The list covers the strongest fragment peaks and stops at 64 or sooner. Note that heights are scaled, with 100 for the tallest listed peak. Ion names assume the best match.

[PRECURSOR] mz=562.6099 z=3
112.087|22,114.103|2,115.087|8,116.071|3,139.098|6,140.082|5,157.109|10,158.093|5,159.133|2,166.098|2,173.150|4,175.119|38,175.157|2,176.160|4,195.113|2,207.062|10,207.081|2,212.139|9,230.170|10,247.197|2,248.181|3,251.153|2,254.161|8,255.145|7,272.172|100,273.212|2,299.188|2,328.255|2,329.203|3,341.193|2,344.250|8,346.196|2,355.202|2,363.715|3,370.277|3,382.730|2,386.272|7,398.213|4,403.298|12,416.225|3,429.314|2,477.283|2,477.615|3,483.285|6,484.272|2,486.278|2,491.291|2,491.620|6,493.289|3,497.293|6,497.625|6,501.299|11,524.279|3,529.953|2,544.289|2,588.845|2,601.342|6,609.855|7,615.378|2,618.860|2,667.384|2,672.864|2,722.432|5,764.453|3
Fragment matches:
- 175.119: y1
- 272.172: y2
- 386.272: b1
- 501.299: b2
- 251.153: b2++
- 329.203: b3++
- 157.109: y1-H2O
- 158.093: y1-NH3
- 254.161: y2-H2O
- 255.145: y2-NH3
- 341.193: y3-H3PO4
- 398.213: y4-H3PO4
- 764.453: y7-H3PO4
- 382.730: y7-H3PO4++
- 483.285: b2-H2O
- 484.272: b2-NH3
- 363.715: b4-H3PO4++
- 529.953: p-H3PO4+++
- 112.087: immonium R-NH3
- 230.170: tag ion
Proposed peptide: [TMT6plex]-RDRS[Phospho]PIRGS[Phospho]PR
Est. probability: 0.99
Lower-ranked matches: n/a
Elemental formula: C60[13C]4H115N24[15N]O24P2; Share of listed intensity explained: 59%; Cleavages seen: 5 of 10; Protein match: Nuclear receptor coactivator 5 (NCOA5, Q9HCD5); Residues: 26-36; Organism: Homo sapiens; Neutral mass: 1684.808 Da; Residues whose order the peaks leave open: S4-S9

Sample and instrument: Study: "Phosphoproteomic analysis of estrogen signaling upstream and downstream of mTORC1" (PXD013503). In terms of species, the sample is from Homo sapiens. Recorded for this sample: strain: MCF-7; material: cells; mixed conditions: estrogen; estrogen plus rapamycin. The instrument was Q Exactive.